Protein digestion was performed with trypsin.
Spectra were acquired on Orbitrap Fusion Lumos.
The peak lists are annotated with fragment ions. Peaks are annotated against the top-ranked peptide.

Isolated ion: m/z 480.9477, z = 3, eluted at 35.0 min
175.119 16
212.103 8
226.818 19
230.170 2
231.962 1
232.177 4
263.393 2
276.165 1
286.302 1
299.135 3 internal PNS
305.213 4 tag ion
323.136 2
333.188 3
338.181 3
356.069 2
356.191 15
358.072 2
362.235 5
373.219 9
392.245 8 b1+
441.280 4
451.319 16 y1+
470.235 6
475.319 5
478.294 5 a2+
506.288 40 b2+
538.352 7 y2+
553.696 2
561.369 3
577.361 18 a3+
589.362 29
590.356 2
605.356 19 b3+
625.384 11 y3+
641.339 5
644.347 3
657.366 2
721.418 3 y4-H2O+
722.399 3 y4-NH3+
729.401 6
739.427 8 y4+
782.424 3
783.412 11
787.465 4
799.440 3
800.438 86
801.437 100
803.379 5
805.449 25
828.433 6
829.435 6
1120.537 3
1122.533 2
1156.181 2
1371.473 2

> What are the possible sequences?
- [+304.2071]-SNVPNSSK[+304.2071], confident